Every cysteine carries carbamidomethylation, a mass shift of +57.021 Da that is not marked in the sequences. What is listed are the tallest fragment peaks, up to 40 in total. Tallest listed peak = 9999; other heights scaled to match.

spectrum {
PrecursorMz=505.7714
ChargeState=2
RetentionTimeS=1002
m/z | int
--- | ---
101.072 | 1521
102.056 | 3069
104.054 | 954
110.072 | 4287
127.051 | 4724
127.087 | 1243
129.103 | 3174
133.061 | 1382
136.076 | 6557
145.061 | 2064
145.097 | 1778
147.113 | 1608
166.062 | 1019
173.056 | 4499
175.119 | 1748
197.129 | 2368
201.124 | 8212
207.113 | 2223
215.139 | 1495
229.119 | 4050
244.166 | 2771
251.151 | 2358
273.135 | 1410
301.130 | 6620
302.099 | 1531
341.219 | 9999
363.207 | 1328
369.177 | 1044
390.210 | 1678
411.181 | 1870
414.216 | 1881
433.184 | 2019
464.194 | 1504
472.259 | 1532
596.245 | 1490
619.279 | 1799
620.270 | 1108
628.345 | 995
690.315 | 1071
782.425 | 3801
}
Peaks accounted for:
- y1 +K, 147.11
- y2 +P, 244.17
- y3 +P, 341.22
- y4 +M, 472.26
- y6 +GV, 628.35
- y7^2 +P, 363.21
- y8 +G, 782.43
- b2 +VE, 229.12
- y1-H2O, 129.10
- a2, 201.12
- Imm-E, 102.06
- Imm-M, 104.05
Best candidate: VEGPGVMPPK (confident, 99%)
Molecular formula: C45H75N11O13S
Calculated mass: 1009.5267 Da
Bond coverage: 7 of 9
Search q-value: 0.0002
Precursor neutral mass: 1009.528 Da
Residues the ladder does not order: V1-E2, G5-V6
Likely co-fragmented peptide: LHCPTLTADNSQR (3+, m/z 504.91): y1 175.12, b2 251.15, y3 390.21, b3 411.18, y5 619.28, y6 690.32

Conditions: The origin of the sample is Salmo salar. Digestion: trypsin. MS/MS on Q Exactive, fragmentation by HCD.